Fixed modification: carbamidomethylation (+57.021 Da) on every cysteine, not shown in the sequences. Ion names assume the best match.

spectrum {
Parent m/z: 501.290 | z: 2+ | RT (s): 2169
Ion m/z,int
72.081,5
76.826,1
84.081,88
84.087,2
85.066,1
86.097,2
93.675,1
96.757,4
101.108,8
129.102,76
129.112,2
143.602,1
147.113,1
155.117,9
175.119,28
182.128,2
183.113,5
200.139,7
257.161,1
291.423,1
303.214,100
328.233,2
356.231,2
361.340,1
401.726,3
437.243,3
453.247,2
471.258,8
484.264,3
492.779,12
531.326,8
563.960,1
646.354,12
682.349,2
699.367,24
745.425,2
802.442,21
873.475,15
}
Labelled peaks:
- 175.119: y1 +R
- 303.214: y2 +K
- 531.326: y4 +ID
- 646.354: y5 +D
- 745.425: y6 +V
- 802.442: y7 +G
- 401.726: y7²⁺
- 873.475: y8 +A
- 437.243: y8²⁺
- 200.139: b2 +KA
- 257.161: b3 +G
- 356.231: b4 +V
- 471.258: b5 +D
- 699.367: b7 +ID
- 182.128: b2-H2O
- 183.113: b2-NH3
- 453.247: b5-H2O
- 682.349: b7-NH3
- 101.108: a1
- 328.233: a4
- 492.779: precursor-NH3²⁺
- 72.081: imm(V)
- 84.081: imm(K-NH3)
- 86.097: imm(L/I)
- 129.112: imm(R)
Candidates, best first: {"KAGVDIDKR": "99%"}
PTMs: none | Formula: C42H76N14O14 | Bonds covered: 7 of 8 | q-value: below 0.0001 | From protein: Small ribosomal subunit protein uS13 (TRIADDRAFT_35456, B3RN79) | Location: 48-56

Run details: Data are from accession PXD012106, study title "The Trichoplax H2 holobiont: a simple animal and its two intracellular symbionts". Source organism: Trichoplax sp. H2. Sample conditions: material: whole animals. Peptides were produced with trypsin as the protease. Spectra were acquired by HCD fragmentation; the instrument was Q Exactive.